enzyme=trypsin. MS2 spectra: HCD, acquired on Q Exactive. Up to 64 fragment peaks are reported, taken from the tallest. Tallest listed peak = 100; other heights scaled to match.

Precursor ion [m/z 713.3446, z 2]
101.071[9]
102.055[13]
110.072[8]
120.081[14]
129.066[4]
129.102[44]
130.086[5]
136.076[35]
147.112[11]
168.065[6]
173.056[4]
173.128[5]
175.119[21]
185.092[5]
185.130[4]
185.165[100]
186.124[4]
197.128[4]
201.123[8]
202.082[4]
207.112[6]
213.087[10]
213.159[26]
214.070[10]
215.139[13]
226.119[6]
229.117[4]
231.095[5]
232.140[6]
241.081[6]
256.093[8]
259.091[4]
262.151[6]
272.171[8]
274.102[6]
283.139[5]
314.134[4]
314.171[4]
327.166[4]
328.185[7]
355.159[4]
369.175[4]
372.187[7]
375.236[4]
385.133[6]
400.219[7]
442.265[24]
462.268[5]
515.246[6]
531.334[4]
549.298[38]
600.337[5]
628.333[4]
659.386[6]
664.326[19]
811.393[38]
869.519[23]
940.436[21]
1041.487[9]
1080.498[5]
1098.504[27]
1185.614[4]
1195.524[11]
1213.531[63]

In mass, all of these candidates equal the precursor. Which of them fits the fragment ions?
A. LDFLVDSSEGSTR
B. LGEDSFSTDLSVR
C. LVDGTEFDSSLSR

LVDGTEFDSSLSR, choice C. Matched b and y ions: 2 for A, 1 for B and 13 for C.

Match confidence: 99%
Peak annotations: imm E (102.055); imm F (120.081); DG internal (173.056); SL-CO internal (173.128); y1 (175.119); a2 (185.165); SL internal (201.123); TE-H2O internal (213.087); b2 (213.159); TE internal (231.095); DGT-H2O internal (256.093); y2 (262.151); DGT internal (274.102); b3 (328.185); y3 (375.236); y4 (462.268); y5 (549.298); y6 (664.326); y7 (811.393); y8 (940.436); y9 (1041.487); y10-H2O (1080.498); y10 (1098.504); y11-H2O (1195.524); y11 (1213.531)